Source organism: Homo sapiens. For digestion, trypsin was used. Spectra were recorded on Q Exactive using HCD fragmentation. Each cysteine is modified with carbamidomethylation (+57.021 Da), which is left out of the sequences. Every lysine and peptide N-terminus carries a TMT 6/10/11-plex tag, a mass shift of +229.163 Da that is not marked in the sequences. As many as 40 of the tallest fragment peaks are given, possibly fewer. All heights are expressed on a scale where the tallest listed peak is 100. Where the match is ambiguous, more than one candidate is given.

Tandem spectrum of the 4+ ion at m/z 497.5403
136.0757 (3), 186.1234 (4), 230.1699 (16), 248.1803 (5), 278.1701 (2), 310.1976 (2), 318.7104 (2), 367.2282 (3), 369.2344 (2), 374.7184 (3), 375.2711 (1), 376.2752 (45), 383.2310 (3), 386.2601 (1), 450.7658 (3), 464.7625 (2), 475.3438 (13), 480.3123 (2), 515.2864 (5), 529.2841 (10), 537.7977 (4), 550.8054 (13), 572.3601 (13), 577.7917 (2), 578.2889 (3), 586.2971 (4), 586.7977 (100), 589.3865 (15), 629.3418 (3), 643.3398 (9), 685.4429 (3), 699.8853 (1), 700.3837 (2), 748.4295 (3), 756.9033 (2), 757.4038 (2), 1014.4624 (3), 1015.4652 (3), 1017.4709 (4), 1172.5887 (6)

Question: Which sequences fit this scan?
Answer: HLREYQ(deam)DLLNVK (confidence 99%)

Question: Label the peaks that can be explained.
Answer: 376.2752 y1+, 475.3438 y2+, 589.3865 y3+, 367.2282 b1+, 480.3123 b2+, 318.7104 b3++, 383.2310 b4++, 464.7625 b5++, 529.2841 b6++, 1172.5887 b7+, 586.7977 b7++, 643.3398 b8++, 699.8853 b9++, 756.9033 b10++, 572.3601 y3-NH3+, 685.4429 y4-NH3+, 310.1976 b3-NH3++, 748.4295 b4-NH3+, 374.7184 b4-NH3++, 577.7917 b7-H2O++, 578.2889 b7-NH3++, 136.0757 Imm-Y, 230.1699 whole tag, 700.3837 b9++ M+1, 757.4038 b10++ M+1

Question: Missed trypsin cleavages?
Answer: 1 missed, following R3.

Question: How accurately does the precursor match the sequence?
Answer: The calculated m/z equals 497.5399; accordingly, the error equals +0.8 ppm.